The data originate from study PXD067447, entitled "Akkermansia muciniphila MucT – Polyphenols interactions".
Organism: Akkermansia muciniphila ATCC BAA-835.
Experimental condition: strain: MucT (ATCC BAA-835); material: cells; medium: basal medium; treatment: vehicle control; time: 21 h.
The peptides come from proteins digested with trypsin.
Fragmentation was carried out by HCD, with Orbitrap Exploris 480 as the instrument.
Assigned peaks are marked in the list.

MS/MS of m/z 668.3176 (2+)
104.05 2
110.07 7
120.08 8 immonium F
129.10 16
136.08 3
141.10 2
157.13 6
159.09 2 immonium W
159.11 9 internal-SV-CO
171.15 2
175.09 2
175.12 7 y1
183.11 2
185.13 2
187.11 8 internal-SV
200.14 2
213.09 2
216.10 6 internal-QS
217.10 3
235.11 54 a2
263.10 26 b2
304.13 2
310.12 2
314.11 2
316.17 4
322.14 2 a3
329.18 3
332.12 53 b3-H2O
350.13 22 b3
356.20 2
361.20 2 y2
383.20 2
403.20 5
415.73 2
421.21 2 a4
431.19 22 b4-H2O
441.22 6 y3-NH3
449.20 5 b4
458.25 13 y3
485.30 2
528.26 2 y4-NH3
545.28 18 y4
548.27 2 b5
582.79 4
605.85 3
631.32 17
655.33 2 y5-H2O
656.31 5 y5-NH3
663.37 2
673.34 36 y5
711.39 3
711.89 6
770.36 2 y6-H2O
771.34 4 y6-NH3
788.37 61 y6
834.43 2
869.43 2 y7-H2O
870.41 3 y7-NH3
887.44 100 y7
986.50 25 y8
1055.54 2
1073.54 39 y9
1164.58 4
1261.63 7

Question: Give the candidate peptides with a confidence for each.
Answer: DFSVVDQSPWR
How sure: very strong, 99%

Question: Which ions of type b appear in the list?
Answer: b2, b3, b4 and b5.

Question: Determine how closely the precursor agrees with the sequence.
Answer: Using the theoretical m/z of 668.3200, one obtains an error of -3.6 ppm.

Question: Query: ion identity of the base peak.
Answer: The signal at m/z 887.44 corresponds to y7, namely the last 7 residues (VDQSPWR), charge 1+.